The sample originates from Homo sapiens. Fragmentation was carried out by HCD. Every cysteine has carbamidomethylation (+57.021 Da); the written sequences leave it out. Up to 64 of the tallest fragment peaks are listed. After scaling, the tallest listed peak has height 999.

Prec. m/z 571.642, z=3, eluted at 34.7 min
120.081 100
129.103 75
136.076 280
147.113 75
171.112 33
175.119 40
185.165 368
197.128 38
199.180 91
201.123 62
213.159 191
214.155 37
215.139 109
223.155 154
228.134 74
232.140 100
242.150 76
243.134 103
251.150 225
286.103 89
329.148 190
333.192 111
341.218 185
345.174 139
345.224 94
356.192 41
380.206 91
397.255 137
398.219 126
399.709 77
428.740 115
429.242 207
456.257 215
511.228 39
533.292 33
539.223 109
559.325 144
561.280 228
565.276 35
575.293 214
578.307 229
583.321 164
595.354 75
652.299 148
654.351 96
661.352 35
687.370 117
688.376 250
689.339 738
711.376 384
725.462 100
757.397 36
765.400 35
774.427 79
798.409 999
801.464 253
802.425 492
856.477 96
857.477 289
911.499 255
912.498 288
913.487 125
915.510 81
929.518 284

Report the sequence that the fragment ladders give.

The 3+ precursor ion, m/z 571.642, has neutral mass 1711.904 Da.

Series: y; read from: C-terminus; start: water plus a proton (19.018):
y1 147.113: +128.095 = K
y3 397.255: +250.142 = possibly H + L/I
y? 583.321: +186.066 = possibly W, or A + D, or E + G
y? 654.351: +71.030 = A
y? 711.376: +57.025 = G
y? 798.409: +87.033 = S
y? 911.499: +113.090 = L/I
Step from the final y ion to the whole peptide (MH+): 801.41 = a stretch that the mass alone does not identify

Stepping through the b ions from the N-terminus, beginning from a proton (1.007):
b2 251.150: +250.143 = possibly H + L/I
b3 398.219: +147.069 = F
b4 561.280: +163.061 = Y
b5 689.339: +128.059 = Q
b6 802.425: +113.086 = L/I
b7 915.510: +113.085 = L/I

That gives [250.143 Da]FYQLLSGA[186.066 Da][250.142 Da]K; these steps do not settle the rest. L stands for leucine or isoleucine, which have the same mass.

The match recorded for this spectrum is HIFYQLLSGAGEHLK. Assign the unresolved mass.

250.143 = HI (calculated 250.143)
186.066 = GE (calculated 186.064)
250.142 = HL (calculated 250.143)
The whole peptide comes to 1711.905 Da, against 1711.904 measured.

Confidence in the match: secure
Assignments: [(147.113, "y1"), (397.255, "y3"), (583.321, "y5"), (654.351, "y6"), (711.376, "y7"), (356.192, "y7(2+)"), (798.409, "y8"), (399.709, "y8(2+)"), (911.499, "y9"), (456.257, "y9(2+)"), (251.150, "b2"), (398.219, "b3"), (561.280, "b4"), (689.339, "b5"), (345.174, "b5(2+)"), (802.425, "b6"), (915.510, "b7"), (129.103, "y1-18"), (380.206, "b3-18"), (223.155, "a2"), (774.427, "a6"), (201.123, "LS internal"), (214.155, "QL-28 internal"), (242.150, "QL internal"), (120.081, "Imm-F"), (136.076, "Imm-Y"), (912.498, "y9+i")]